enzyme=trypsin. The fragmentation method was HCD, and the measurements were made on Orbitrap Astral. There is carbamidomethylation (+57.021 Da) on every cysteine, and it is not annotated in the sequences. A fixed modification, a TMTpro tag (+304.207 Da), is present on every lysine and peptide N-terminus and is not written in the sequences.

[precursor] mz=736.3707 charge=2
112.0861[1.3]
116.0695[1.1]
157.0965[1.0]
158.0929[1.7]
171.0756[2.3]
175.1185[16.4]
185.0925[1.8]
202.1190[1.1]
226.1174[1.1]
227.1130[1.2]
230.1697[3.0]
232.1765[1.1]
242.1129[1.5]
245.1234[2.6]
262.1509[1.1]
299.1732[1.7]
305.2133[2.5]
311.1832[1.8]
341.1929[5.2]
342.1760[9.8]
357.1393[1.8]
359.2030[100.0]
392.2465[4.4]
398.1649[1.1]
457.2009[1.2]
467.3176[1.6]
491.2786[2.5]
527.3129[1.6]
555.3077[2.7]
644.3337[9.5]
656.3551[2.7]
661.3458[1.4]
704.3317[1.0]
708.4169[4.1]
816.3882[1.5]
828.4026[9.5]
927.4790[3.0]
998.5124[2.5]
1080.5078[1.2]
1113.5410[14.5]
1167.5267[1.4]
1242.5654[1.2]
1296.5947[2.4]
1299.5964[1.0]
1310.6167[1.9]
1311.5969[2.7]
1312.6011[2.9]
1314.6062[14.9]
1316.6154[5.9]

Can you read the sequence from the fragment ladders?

Given a precursor m/z of 736.3707 and a charge of 2+, the neutral mass equals 1470.727 Da.

y series, read from the C-terminus, starting from water plus a proton (19.018):
y1 175.1185: +156.1007 = R
y2 262.1509: +87.0324 = S
y3 359.2030: +97.0521 = P
y? 644.3337: +285.1307 = a mass that would fit E + R, or V + W
y? 816.3882: +172.0545 = a mass that would fit D + G
y? 1080.5078: +264.1196 = a mass that would fit T + Y
From the final y ion to the full peptide (MH+): 391.23 = S with the terminal +304.21

From a start of one proton (1.007), the b ions read from the N-terminal end:
b1 392.2465: +391.2392 = S with the terminal +304.21
b2 555.3077: +163.0612 = Y
b3 656.3551: +101.0474 = T
b5 828.4026: +172.0475 = a mass that would fit D + G
b6 927.4790: +99.0764 = V
b7 998.5124: +71.0334 = A
b8 1113.5410: +115.0286 = D
Gap between the last b ion and the whole peptide (MH+, less water): 340.18 = a gap, not read here

Sequence with mass gaps: SYT[gap 172.0475]VADPSR.

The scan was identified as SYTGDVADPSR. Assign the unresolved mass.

GD weighs 172.048, for the gap of 172.0475.
The whole peptide comes to 1470.728 Da, against 1470.727 measured.

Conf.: very strong
Explained peaks: 175.1185: y(1) | 262.1509: y(2) | 359.2030: y(3) | 644.3337: y(6) | 816.3882: y(8) | 1080.5078: y(10) | 392.2465: b(1) | 555.3077: b(2) | 656.3551: b(3) | 828.4026: b(5) | 927.4790: b(6) | 998.5124: b(7) | 1113.5410: b(8) | 158.0929: y(1)-NH3 | 245.1234: y(2)-NH3 | 341.1929: y(3)-H2O | 342.1760: y(3)-NH3 | 457.2009: y(4)-NH3 | 527.3129: a(2) | 157.0965: internal PS-CO | 185.0925: internal PS | 112.0861: immonium R-NH3 | 305.2133: tag ion